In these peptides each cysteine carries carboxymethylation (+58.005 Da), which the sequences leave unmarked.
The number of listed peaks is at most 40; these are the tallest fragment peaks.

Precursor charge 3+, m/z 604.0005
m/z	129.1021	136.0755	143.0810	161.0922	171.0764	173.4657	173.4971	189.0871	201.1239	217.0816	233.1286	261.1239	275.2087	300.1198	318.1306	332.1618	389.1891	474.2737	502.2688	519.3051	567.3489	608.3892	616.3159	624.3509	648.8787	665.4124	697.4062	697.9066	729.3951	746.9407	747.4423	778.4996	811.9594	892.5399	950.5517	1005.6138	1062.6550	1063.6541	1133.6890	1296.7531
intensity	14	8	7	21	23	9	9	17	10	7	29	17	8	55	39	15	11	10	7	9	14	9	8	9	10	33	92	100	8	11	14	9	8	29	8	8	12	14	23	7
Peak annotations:
275.2087	y2 +KK
608.3892	y5 +PVH
665.4124	y6 +G
778.4996	y7 +I
892.5399	y8 +N
1005.6138	y9 +I
1062.6550	y10 +G
1133.6890	y11 +A
567.3489	y11++
1296.7531	y12 +Y
648.8787	y12++
697.4062	y13++ +P
746.9407	y14++ +V
189.0871	b2 +TS
318.1306	b3 +E
129.1021	y1-H2O
171.0764	b2-H2O
300.1198	b3-H2O
161.0922	a2
217.0816	SE internal
233.1286	PY-CO internal
261.1239	PY internal
332.1618	PYA internal
502.2688	PYAGI internal
616.3159	PYAGIN internal
136.0755	Y immonium
697.9066	y13++ 13C
747.4423	y14++ 13C
1063.6541	y10 13C
Sequences that fit:
* TSEVPYAGINIGPVHKK, 0.99
PTMs: none | Formula: C82H132N22O24 | Mass error: +0.7 ppm | Explained intensity: 87% | From protein: Eukaryotic translation initiation factor 5B (EIF5B, O60841) | Location: 1000-1016 | Precursor neutral mass: 1808.980 Da | Residues whose order the peaks leave open: T1-S2, P13-H15

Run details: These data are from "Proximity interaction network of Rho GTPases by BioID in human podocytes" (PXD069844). The sample originates from Homo sapiens. The sample: material: immortalized podocytes, streptavidin pulldown; treatment: BioID bait Cdc42; genotype: wild type. The protease here was trypsin. Instrument | Orbitrap Fusion.